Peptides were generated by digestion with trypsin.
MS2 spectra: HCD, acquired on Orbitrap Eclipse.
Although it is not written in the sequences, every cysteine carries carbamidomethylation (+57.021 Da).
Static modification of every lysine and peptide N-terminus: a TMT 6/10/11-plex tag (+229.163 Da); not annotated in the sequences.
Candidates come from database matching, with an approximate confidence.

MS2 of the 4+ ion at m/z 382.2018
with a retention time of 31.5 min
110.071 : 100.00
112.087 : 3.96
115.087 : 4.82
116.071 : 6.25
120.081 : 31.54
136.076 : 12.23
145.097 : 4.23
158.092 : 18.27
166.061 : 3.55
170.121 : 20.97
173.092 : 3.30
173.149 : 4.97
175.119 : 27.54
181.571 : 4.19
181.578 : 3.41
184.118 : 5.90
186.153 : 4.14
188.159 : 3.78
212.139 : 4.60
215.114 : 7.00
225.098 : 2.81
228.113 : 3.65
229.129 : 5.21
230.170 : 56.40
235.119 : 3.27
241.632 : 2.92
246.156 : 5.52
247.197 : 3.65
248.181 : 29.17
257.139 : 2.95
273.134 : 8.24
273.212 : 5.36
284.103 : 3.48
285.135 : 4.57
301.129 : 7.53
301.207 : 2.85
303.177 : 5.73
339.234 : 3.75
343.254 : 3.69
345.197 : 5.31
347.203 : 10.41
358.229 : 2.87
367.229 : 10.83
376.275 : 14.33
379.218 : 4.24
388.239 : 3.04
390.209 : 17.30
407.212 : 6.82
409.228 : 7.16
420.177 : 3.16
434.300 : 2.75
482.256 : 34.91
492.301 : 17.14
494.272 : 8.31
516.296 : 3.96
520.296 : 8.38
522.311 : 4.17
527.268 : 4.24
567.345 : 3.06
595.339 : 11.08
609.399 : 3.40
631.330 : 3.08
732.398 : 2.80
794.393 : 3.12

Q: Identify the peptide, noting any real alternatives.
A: HDLHYHFTAR, 99%

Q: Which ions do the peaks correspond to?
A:
mz,ion
110.07,immonium H
230.17,cleaved tag
482.26,b(2)
120.08,immonium F
175.12,y(1)
158.09,y(1)-NH3
136.08,immonium Y
595.34,b(3)
367.23,b(1)
347.20,y(3)
494.27,y(4)
273.13,internal HY-CO
301.13,internal HY
184.12,b(1)(2+)
246.16,y(2)
229.13,y(2)-NH3
285.14,internal HF
145.10,internal TA-CO
112.09,immonium R-NH3
339.23,a(1)
173.09,internal TA
794.39,y(6)
631.33,y(5)
567.35,a(3)
257.14,internal HF-CO
241.63,b(2)(2+)
732.40,b(4)

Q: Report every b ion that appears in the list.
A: b1, b2, b3 and b4.

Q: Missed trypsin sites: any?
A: None were missed.